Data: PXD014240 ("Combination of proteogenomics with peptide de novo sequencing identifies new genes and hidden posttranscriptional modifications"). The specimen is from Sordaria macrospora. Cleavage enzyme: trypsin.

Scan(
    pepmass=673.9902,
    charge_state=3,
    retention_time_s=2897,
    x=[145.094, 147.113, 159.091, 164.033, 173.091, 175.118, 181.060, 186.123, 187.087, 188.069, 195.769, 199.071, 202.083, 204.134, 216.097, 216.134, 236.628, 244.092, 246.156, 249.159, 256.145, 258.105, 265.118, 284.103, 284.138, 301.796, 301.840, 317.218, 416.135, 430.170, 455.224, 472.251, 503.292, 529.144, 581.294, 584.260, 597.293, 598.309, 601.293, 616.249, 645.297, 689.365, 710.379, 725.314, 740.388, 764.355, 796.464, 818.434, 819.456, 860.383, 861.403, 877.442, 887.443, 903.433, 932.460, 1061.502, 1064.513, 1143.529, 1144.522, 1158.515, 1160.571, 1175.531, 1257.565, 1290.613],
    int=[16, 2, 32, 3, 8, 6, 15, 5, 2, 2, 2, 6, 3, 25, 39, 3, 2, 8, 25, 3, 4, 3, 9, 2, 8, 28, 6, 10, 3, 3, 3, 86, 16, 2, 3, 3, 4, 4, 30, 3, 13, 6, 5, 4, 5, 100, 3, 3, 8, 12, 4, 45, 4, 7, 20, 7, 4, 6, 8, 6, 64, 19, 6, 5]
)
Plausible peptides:
* SQWNSKEPWLYEPEAR [confident, 99%]
Calculated mass: 2018.9486 Da
Precursor error: +0.1 ppm
Share of listed intensity explained: 59%
Bonds covered: 8 of 15
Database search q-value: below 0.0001
Neutral mass: 2018.949 Da
Residues whose order the peaks leave open: S1-Q2, W3-E7, P8-W9, P13-E14
Assignments:
- 175.12: y(1)
- 246.16: y(2)
- 472.25: y(4)
- 236.63: y(4)++
- 601.29: y(5)
- 764.36: y(6)
- 877.44: y(7)
- 1160.57: y(9)
- 216.10: b(2)
- 860.38: b(7)
- 1143.53: b(9)
- 455.22: y(4)-NH3
- 199.07: b(2)-NH3
- 202.08: internal NS
- 216.13: internal SK
- 256.15: internal PW-CO
- 284.14: internal PW
- 159.09: immonium W